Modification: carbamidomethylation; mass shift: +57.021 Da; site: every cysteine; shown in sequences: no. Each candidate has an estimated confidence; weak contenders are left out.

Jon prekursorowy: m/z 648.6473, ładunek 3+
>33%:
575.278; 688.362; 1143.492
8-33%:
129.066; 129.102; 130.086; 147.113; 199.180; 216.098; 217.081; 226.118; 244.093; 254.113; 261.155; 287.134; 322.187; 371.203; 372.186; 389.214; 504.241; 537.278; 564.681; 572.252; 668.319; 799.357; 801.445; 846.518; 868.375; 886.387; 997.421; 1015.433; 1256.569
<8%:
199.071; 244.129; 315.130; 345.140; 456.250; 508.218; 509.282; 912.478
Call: TNALHMMSEQLLADQNK, probability 99%
PTMs: none
Share of listed intensity explained: 90%
Protein match: Conserved oligomeric Golgi complex subunit 3 (LOC113496363, A0A7E5VSN1)
Species: Trichoplusia ni
Peak assignments: y1-H2O at 129.10; y1-NH3 at 130.09; y1 at 147.11; b2-NH3 at 199.07; b2 at 216.10; int(SE) at 217.08; int(DQ) at 244.09; y2-NH3 at 244.13; y2 at 261.16; b3 at 287.13; int(ADQ) at 315.13; int(ALH) at 322.19; int(SEQ) at 345.14; y3-H2O at 371.20; y3-NH3 at 372.19; y3 at 389.21; y8-H2O++ at 456.25; y4 at 504.24; b9++ at 508.22; a5 at 509.28; b5 at 537.28; b10++ at 572.25; y5 at 575.28; b6 at 668.32; y6 at 688.36; b7 at 799.36; y7 at 801.45; b8-H2O at 868.38; b8 at 886.39; y8-NH3 at 912.48; b9-H2O at 997.42; b9 at 1015.43; b10 at 1143.49; b11 at 1256.57

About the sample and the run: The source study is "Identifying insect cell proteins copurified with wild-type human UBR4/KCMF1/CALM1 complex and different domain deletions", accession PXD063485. Sample origin: Trichoplusia ni. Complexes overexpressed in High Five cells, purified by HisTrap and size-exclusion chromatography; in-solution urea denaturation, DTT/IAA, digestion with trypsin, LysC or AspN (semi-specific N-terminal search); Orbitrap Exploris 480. Sample details: strain: High Five cells; material: purified recombinant human UBR4/KCMF1/CALM1 complex with copurified insect proteins; extract: HisTrap affinity and size-exclusion purification. The protein sample was treated with trypsin for digestion. These are HCD spectra acquired on Orbitrap Exploris 480.